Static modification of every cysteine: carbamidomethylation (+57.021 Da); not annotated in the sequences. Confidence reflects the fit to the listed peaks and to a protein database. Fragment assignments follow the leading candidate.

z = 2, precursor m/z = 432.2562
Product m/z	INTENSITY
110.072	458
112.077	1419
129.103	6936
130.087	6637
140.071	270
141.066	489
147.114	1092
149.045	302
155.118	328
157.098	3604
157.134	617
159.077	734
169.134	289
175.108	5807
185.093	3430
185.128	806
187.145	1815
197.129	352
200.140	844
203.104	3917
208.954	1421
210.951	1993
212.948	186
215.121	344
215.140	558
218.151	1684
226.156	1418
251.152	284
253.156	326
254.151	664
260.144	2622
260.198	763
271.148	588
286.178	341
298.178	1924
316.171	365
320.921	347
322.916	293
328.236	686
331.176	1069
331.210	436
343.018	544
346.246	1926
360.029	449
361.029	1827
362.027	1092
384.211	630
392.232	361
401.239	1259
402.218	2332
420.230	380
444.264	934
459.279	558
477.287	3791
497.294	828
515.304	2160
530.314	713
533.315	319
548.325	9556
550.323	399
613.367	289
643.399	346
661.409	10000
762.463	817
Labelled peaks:
ion	m/z
y1-H2O+	129.103
y1-NH3+	130.087
y1+	147.114
internal LA-CO	157.134
a2+	175.108
b2-H2O+	185.093
internal LA	185.128
internal TL-CO	187.145
internal TL-H2O	197.129
y2-H2O+	200.140
b2+	203.104
internal TL	215.140
y2+	218.151
internal MK	260.144
internal TLA	286.178
b3-H2O+	298.178
internal LAM	316.171
y3-H2O+	328.236
y6++	331.210
y3+	346.246
internal AMKA	402.218
internal LAMK	444.264
y4-H2O+	459.279
y4+	477.287
y5+	548.325
y6+	661.409
y7+	762.463
Proposed sequence: TTLAMKAK, probability 99%
Calculated monoisotopic mass: 862.4946 Da | Explained intensity: 71% | Bonds covered: 7 of 7 | Source protein: Protein-arginine deiminase type-4 (PADI4, Q9UM07) | Organism: Homo sapiens | Neutral mass: 862.498 Da

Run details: This one is from Homo sapiens. Note that fragmentation was by HCD.